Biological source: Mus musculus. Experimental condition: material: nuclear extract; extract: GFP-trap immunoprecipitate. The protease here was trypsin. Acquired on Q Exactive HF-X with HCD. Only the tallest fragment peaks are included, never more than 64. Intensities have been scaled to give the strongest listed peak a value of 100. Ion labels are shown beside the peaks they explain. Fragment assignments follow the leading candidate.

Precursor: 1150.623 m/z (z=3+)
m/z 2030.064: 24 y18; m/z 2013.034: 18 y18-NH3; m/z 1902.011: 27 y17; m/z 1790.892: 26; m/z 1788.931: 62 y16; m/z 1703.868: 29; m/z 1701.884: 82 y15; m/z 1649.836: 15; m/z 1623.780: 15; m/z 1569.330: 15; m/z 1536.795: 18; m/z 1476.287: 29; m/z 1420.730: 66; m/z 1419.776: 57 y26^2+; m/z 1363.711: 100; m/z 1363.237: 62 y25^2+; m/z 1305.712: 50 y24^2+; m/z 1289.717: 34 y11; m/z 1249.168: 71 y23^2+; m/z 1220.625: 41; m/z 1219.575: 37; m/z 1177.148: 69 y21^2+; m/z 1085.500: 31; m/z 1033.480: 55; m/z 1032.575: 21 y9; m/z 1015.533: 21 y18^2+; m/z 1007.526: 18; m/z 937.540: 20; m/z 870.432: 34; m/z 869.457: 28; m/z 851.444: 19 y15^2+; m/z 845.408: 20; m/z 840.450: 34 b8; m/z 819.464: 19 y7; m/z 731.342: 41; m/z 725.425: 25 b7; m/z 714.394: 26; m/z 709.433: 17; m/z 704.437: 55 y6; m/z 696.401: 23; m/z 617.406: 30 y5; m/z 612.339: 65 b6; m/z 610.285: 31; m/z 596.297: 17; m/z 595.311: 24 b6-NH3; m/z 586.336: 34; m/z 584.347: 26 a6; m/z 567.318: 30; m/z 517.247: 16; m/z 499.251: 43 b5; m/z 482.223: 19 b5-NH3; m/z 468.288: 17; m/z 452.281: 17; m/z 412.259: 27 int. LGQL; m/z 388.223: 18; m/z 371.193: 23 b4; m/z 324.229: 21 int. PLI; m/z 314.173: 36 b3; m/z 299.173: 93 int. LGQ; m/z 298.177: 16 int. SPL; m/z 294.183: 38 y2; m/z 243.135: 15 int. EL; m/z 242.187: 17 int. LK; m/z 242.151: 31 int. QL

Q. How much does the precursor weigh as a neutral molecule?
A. From (m/z − 1.00728) × 3 we get 3448.847 Da.

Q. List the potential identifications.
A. AELGQLIDLGSPLIQLSPEADKENVDSPLLKF (99%)

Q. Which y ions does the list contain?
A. y2, y5, y6, y7, y9, y11, y15, y16, y17, y18, y21, y23, y24, y25 and y26.

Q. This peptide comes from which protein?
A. G2 and S phase-expressed protein 1 (Gtse1, Q8R080), residues 710 to 741.

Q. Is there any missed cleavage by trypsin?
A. 2 missed: after K22 and K31.

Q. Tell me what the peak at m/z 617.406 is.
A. The signal at m/z 617.406 is annotated y5: the last 5 residues (PLLKF), charge 1+.